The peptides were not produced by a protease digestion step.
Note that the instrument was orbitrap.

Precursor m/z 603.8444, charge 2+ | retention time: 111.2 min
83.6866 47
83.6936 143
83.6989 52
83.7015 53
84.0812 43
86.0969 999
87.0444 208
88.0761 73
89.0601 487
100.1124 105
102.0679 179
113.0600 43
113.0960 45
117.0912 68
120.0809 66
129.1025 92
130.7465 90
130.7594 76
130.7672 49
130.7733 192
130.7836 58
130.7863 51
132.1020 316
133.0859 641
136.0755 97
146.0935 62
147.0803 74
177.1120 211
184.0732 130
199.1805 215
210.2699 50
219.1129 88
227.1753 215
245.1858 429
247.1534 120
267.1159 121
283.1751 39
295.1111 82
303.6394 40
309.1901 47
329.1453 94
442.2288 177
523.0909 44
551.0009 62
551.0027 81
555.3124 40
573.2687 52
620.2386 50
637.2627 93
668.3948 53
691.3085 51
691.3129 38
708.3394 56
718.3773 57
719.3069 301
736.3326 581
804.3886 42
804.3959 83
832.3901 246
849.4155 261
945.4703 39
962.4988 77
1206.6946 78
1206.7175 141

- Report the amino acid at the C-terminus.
  L/I (leucine or isoleucine).

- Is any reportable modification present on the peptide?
  No, nothing to report.

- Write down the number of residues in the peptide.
  10 residues long.

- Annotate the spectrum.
  132.1020 is y1; 245.1858 is y2; 295.1111 is b2; 637.2627 is b5; 736.3326 is b6; 849.4155 is b7; 962.4988 is b8; 227.1753 is y2-H2O; 620.2386 is b5-NH3; 719.3069 is b6-NH3; 832.3901 is b7-NH3; 945.4703 is b8-NH3; 267.1159 is a2; 708.3394 is a6; 329.1453 is internal DNV; 442.2288 is internal IDNV; 86.0969 is L/I immonium; 136.0755 is Y immonium

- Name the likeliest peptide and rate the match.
  - YMIDNVILLI (99%)

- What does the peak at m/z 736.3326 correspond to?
  The signal at m/z 736.3326 corresponds to b6, namely the first 6 residues (YMIDNV), charge 1+.